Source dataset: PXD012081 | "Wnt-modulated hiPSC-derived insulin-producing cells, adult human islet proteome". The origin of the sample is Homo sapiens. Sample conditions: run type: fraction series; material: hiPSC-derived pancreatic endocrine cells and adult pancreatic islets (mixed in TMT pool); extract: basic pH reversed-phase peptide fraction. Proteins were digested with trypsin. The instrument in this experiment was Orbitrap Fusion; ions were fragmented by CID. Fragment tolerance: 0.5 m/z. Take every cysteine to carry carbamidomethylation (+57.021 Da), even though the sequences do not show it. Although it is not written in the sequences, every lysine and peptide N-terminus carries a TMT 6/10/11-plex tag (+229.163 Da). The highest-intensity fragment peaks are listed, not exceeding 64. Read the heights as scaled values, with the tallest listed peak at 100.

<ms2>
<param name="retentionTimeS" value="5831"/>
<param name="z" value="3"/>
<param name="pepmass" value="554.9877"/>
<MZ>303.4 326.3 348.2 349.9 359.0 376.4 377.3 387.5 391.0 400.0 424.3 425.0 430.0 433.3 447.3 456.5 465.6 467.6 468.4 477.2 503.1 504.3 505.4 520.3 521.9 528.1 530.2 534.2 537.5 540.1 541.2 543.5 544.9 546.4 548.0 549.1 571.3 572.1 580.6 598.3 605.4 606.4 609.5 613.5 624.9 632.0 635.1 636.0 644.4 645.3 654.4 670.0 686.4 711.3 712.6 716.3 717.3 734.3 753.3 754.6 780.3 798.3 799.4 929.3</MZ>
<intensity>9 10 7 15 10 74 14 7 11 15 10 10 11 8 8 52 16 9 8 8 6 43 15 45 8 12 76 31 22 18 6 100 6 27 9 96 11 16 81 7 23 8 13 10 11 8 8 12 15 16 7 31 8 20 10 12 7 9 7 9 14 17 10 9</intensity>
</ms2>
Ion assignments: 376.4 = y1+ +K, 504.3 = y2+ +Q, 605.4 = y3+ +T, 303.4 = y3++, 734.3 = y4+ +E, 433.3 = y5++ +M, 598.3 = b4+, 711.3 = b5+ +L, 400.0 = b6++ +S, 530.2 = b8++ +ME, 580.6 = b9++ +T, 644.4 = b10++ +Q, 456.5 = b7-H2O++, 549.1 = parent-H2O+++, 377.3 = y1+ iso1, 505.4 = y2+ iso1, 606.4 = y3+ iso1
Putative IDs:
1. SIPALSMETQK - almost certain
Modifications: only the fixed ones; Formula: C67[13C]8H129N15[15N]2O22S; Error: -0.9 ppm; Intensity explained: 45%; Bonds covered: 7 of 10; Neutral mass: 1661.941 Da; Order not fixed by the main ion series: S1-A4